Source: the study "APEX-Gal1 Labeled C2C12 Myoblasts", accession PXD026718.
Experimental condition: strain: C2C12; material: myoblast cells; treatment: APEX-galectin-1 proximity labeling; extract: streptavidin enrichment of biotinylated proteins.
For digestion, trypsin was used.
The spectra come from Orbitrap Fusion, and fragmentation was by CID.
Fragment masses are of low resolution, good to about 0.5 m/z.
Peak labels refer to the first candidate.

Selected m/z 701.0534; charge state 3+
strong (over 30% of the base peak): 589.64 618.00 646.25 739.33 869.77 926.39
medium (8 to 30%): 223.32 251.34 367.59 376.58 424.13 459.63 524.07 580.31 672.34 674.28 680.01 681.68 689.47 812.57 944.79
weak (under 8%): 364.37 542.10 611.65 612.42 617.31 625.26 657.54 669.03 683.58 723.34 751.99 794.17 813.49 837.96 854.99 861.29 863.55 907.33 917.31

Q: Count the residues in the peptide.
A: 14 residues.

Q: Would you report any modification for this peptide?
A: Yes. Modification(s): oxidation on M5, a TMT 6/10/11-plex tag on K13 and a TMT 6/10/11-plex tag on K14.

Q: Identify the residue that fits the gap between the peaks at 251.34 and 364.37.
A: Subtraction gives 113.03, which matches the residue mass of leucine or isoleucine (L/I) (113.08).

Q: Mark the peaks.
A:
367.59  y(2)(2+) +K(tmt)K(tmt)
424.13  y(3)(2+) +I
459.63  y(4)(2+) +A
524.07  y(5)(2+) +E
589.64  y(6)(2+) +M
646.25  y(7)(2+) +I
681.68  y(8)(2+) +A
739.33  y(9)(2+) +D
812.57  y(10)(2+) +M(ox)
542.10  y(10)(3+)
869.77  y(11)(2+) +N
580.31  y(11)(3+)
926.39  y(12)(2+) +L
618.00  y(12)(3+)
251.34  b(2) +SY
364.37  b(3) +L
625.26  b(5) +NM(ox)
863.55  b(13)(2+)
723.34  b(6)-17
672.34  y(13)(3+) or y(8)-18(2+)

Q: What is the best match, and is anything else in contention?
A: SYLNM(ox)DAIMEAIK(tmt)K(tmt) (0.99)

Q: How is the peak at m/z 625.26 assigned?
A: mz=625.26; ion=b(5); description=the first 5 residues (SYLNM), charge 1+

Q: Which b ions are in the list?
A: b2, b3, b5 and b13.

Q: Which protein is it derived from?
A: Propionyl-CoA carboxylase alpha chain, mitochondrial (Pcca, Q91ZA3), residues 116 to 129.

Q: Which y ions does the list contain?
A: y2, y3, y4, y5, y6, y7, y8, y9, y10, y11 and y12.